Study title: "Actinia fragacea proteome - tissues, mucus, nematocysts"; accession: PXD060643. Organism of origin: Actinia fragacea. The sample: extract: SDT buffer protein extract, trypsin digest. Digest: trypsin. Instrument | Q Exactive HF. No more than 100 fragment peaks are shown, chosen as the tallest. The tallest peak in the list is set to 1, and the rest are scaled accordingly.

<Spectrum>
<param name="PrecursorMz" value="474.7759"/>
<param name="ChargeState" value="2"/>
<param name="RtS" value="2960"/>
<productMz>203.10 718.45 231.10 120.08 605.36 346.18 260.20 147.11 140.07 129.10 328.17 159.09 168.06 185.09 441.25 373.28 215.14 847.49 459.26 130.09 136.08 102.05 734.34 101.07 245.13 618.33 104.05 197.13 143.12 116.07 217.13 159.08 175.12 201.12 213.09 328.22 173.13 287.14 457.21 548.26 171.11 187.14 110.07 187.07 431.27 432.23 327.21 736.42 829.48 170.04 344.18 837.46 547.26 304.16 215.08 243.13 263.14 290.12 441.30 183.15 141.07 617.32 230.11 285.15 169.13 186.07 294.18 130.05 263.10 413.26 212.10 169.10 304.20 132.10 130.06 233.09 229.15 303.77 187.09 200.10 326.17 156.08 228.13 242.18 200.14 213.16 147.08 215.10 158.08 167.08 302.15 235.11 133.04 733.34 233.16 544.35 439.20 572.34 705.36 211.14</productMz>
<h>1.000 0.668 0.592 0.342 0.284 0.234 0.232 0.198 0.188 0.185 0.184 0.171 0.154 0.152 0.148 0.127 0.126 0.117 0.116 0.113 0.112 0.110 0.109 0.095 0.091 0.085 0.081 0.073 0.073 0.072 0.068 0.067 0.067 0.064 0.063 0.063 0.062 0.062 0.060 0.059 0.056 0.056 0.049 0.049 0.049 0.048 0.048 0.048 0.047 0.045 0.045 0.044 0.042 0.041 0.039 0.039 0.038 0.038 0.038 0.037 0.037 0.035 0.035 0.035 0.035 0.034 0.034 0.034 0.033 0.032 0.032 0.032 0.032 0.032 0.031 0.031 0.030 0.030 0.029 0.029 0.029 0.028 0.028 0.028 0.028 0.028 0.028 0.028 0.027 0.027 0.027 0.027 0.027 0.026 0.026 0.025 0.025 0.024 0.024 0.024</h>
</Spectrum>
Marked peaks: 147.11 y1+ +K | 260.20 y2+ +L | 373.28 y3+ +L | 605.36 y5+ +MT | 718.45 y6+ +L | 847.49 y7+ +E | 231.10 b2+ +TE | 344.18 b3+ +L | 129.10 y1-H2O+ | 130.09 y1-NH3+ | 242.18 y2-H2O+ | 229.15 y4-NH3++ | 294.18 y5-H2O++ | 829.48 y7-H2O+ | 213.09 b2-H2O+ | 326.17 b3-H2O+ | 457.21 b4-H2O+ | 203.10 a2+ | 187.14 int. TL-CO | 197.13 int. TL-H2O | 215.08 int. MT-H2O | 215.14 int. TL | 233.09 int. MT | 243.13 int. EL | 245.13 int. LM | 328.17 int. LMT-H2O | 328.22 int. TLL | 346.18 int. LMT | 459.26 int. LMTL | 102.05 imm. E | 104.05 imm. M
Match: TELMTLLK
Certainty: firm, 99%
Other candidates: n/a
Modifications: none
Calculated mass: 947.5362 Da
Precursor error: +1.2 ppm
Matched intensity: 57%
Bonds covered: 6 of 7
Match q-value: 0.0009
Neutral mass: 947.537 Da
Residues the ladder does not order: M4-T5